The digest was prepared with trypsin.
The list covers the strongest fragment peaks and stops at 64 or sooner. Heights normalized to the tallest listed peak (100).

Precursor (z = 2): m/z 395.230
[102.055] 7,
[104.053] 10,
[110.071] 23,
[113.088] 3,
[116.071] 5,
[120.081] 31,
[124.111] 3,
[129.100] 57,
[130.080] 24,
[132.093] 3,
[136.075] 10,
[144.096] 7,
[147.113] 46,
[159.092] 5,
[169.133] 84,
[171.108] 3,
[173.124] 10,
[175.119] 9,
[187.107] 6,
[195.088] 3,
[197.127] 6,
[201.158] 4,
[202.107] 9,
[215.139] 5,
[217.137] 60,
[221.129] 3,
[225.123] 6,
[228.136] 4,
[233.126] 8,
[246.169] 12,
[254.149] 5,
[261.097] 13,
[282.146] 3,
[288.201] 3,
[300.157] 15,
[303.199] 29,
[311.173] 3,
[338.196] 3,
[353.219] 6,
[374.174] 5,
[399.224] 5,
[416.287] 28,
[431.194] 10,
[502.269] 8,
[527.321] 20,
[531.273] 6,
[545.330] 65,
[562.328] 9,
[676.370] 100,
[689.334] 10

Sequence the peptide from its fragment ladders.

Given a precursor m/z of 395.230 and a charge of 2+, the neutral mass equals 788.445 Da.

y series read C-terminus first; origin at water plus a proton (19.018):
y1 147.113: +128.095 = K
y 303.199: +156.086 = perhaps R, or G + V (order unknown)
y 416.287: +113.088 = L/I
y 545.330: +129.043 = E
y 676.370: +131.040 = M
Last y -> MH+ (whole peptide): 113.08 = L/I

Putting the steps together: LMEL<gap 156.086>K. This is not a full sequence. I and L are not distinguished.

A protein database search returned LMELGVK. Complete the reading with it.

GV accounts for the 156.086 gap (calc. 156.090).
Calculated mass 788.447 Da; observed 788.445 Da.

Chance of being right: 95%
Marked peaks:
| m/z | ion |
|---|---|
| 676.370 | y(6) |
| 545.330 | y(5) |
| 217.137 | a(2) |
| 147.113 | y(1) |
| 303.199 | y(3) |
| 416.287 | y(4) |
| 527.321 | y(5)-H2O |
| 300.157 | internal ELG |
| 104.053 | immonium M |
| 431.194 | internal MELG |
| 102.055 | immonium E |
| 374.174 | b(3) |
| 399.224 | internal ELGV |
| 282.146 | internal ELG-H2O |